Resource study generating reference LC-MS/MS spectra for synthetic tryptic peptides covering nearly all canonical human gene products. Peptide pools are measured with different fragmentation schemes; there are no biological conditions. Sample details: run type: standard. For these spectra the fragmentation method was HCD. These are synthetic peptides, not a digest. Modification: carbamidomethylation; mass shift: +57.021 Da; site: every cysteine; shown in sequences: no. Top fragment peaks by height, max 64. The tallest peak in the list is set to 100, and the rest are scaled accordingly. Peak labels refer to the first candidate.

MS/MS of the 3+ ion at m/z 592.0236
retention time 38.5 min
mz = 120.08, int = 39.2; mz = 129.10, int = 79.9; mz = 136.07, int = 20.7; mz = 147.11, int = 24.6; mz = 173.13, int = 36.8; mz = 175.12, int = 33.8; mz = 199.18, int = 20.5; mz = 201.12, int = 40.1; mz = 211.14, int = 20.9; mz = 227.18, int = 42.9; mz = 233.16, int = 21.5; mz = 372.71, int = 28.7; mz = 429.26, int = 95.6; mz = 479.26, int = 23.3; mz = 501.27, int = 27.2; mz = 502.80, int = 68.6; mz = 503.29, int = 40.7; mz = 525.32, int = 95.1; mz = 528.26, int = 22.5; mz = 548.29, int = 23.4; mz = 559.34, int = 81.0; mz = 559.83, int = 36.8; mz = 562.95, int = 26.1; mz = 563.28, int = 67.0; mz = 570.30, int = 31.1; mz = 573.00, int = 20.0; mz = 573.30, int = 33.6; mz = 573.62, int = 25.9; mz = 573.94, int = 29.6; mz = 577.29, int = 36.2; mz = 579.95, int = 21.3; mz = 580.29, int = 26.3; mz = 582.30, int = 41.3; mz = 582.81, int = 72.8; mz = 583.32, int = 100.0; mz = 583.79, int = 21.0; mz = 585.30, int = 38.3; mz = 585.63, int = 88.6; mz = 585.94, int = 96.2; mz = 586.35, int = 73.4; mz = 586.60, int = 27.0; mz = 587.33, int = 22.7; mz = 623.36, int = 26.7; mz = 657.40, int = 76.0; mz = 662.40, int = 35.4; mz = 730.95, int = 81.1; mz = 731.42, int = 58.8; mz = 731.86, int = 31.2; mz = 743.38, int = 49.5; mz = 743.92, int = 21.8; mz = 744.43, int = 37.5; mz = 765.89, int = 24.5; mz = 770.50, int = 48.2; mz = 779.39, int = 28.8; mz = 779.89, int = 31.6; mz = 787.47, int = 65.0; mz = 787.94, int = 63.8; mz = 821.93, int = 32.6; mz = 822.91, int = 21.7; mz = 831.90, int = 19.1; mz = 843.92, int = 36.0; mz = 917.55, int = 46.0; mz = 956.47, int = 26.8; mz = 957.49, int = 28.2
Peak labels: 175.12 -> y1 +R, 657.40 -> y5, 770.50 -> y6 +I, 917.55 -> y7 +F, 662.40 -> y10^2 +RHL, 787.47 -> y12^2 +LH, 201.12 -> b2 +SL, 744.43 -> b6, 372.71 -> b6^2, 429.26 -> b7^2 +L, 502.80 -> b8^2 +F, 559.34 -> b9^2 +I, 623.36 -> b10^2 +Q, 743.92 -> b12^2 +QL, 173.13 -> a2, 586.35 -> prec-NH3^3, 120.08 -> F immonium
Candidate: SLLHRHLFIQQLLR
Reliability: 99%
Calculated mass: 1773.0526 Da | Mass error: -2.0 ppm | Bond coverage: 9 of 13 | Order not fixed by the main ion series: S1-L2, L3-H4, R5-H6, Q11-L12